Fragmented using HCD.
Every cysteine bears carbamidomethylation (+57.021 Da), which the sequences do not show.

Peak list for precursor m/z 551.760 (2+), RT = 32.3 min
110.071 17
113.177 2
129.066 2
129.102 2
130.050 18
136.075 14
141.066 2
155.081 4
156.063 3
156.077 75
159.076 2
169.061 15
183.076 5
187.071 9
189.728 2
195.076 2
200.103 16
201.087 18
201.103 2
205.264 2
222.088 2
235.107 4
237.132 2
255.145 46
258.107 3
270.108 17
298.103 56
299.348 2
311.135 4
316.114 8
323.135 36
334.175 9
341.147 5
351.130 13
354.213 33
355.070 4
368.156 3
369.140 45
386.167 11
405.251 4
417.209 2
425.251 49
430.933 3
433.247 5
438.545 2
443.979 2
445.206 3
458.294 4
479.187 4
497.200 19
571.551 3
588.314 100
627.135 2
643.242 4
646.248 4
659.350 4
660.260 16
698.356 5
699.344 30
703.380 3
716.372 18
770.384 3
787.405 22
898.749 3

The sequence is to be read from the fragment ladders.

The 2+ precursor at m/z 551.760 corresponds to a neutral mass of 1101.505 Da.

y series, read from the C-terminus, starting from water plus a proton (19.018):
y1 156.077: +137.059 = H
y2 255.145: +99.068 = V
y3 354.213: +99.068 = V
y4 425.251: +71.038 = A
y5 588.314: +163.063 = Y
y6 716.372: +128.058 = Q
y7 787.405: +71.033 = A
The whole peptide (MH+) lies 315.11 above the last y ion, matching a gap that fits E + W (order open)

Start at 1.007 (a proton) and follow the b series from the N-terminus:
b? 187.071: +186.064 = a gap that fits W, or A + D, or E + G (order open)
b? 316.114: +129.043 = E

Result: <186.064>EAQYAVVH, incomplete where a mass is shown.

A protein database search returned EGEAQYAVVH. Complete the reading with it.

186.064: EG, 186.064 by calculation
Whole peptide: calculated 1101.509 Da, measured 1101.505.

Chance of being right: 0.99
Fragment assignments:
110.07 → H immonium
136.08 → Y immonium
156.08 → y1
159.08 → a2
169.06 → b2-H2O
183.08 → internal EA-H2O
187.07 → b2
200.10 → internal AQ
201.09 → internal EA
235.11 → internal YA
237.13 → y2-H2O
255.15 → y2
258.11 → internal GEA
298.10 → b3-H2O
316.11 → b3
334.18 → internal YAV
354.21 → y3
369.14 → b4-H2O
386.17 → internal GEAQ
425.25 → y4
433.25 → internal YAVV
497.20 → b5-H2O
588.31 → y5
660.26 → b6-H2O
699.34 → y6-NH3
716.37 → y6
770.38 → y7-NH3
787.41 → y7